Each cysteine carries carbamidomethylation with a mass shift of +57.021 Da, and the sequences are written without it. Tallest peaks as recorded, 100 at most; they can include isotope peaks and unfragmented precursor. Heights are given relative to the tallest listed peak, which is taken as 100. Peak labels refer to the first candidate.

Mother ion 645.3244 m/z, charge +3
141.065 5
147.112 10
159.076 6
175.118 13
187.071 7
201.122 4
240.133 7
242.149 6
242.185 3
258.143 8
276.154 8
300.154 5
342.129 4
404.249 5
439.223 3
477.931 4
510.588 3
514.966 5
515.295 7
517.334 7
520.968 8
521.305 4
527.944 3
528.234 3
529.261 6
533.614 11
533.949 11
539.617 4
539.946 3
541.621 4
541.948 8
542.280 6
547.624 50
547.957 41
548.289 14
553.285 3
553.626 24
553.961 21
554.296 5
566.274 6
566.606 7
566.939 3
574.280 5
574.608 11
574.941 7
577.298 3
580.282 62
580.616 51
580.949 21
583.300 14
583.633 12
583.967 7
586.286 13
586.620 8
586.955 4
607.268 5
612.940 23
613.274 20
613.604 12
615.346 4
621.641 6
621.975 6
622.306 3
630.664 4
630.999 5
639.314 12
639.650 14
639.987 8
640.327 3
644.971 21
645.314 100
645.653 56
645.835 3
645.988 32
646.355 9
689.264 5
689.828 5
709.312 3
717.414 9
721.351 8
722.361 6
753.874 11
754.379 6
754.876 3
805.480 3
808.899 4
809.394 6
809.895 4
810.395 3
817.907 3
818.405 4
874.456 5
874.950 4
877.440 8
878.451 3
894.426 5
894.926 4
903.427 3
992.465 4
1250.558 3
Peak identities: 645.314 = p^3 | 645.653 = p^3+i | 645.988 = p^3+2i | 583.300 = y14^3 | 639.650 = p-18^3+i | 639.314 = p-18^3 | 583.633 = y14^3+i | 753.874 = y12^2 | 147.112 = y1 | 717.414 = y6 | 639.987 = p-18^3+2i | 276.154 = y2 | 258.143 = y2-18 | 877.440 = y7 | 187.071 = b2 | 517.334 = y4 | 583.967 = y14^3+2i | 809.394 = y13-17^2 | 621.641 = y15^3 | 754.379 = y12^2+i | 529.261 = b9^2 | 159.076 = a2 | 621.975 = y15^3+i | 689.828 = y11^2 | 300.154 = b3 | 404.249 = y3 | 874.456 = y14^2 | 894.426 = b15^2 | 809.895 = y13-17^2+i | 992.465 = y8 | 808.899 = y13-18^2 | 818.405 = y13^2+i | 874.950 = y14^2+i | 894.926 = b15^2+i | 622.306 = y15^3+2i | 817.907 = y13^2 | 754.876 = y12^2+2i | 439.223 = y7^2 | 640.327 = p-18^3+3i | 1250.558 = y10 | 878.451 = y7+i | 810.395 = y13-17^2+2i | 709.312 = b12^2
Putative peptide: ADLQKKEEDCAELKEK
Estimated probability: 0.99
Other possibilities: none in contention
PTMs: only the fixed ones; Chemical formula: C80H136N22O31S; Calculated mass: 1932.9463 Da; Precursor error: +2.6 ppm; From protein: Kinesin-like protein KIF20B (Kif20b, Q80WE4); Protein positions: 1229-1244; Order not shown by the fragments: A11-E12

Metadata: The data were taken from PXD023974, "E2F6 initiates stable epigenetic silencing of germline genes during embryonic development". Sample: Mus musculus. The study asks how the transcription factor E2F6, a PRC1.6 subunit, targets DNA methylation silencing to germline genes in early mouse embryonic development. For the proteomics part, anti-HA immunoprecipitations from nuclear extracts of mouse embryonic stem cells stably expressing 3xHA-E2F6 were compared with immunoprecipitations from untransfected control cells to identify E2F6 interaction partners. Sample conditions: strain: E14TG2a embryonic stem cells; material: nuclear extract; genotype: control (no tagged E2F6); treatment: anti-HA immunoprecipitation. Instrument | Q Exactive Plus.